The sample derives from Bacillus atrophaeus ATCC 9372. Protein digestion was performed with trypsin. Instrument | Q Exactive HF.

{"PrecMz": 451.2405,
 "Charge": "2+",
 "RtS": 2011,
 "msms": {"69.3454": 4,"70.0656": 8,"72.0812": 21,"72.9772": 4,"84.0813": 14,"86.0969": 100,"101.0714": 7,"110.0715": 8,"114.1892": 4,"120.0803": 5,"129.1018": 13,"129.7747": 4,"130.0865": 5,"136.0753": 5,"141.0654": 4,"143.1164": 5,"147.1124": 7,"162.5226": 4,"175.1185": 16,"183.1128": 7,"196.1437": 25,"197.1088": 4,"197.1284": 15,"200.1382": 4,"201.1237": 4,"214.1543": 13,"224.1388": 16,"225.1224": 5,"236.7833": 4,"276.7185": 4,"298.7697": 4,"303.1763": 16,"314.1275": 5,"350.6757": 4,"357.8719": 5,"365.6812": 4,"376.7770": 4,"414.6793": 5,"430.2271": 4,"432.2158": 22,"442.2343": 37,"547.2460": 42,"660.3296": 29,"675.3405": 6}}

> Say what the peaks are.
175.1185: y1 +R, 303.1763: y2 +Q, 432.2158: y3 +E, 547.2460: y4 +D, 660.3296: y5 +I, 224.1388: b2-H2O, 225.1224: b2-NH3, 101.0714: a1, 214.1543: a2, 442.2343: prec-H2O^2+, 86.0969: immonium L/I

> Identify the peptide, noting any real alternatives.
#1 QLIDEQR (prob. 0.99)

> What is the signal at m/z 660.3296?
The ion at m/z 660.3296 is y5, corresponding to the last 5 residues (IDEQR), charge 1+.

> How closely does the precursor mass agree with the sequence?
With a calculated m/z of 451.2405, the error comes to -0.1 ppm.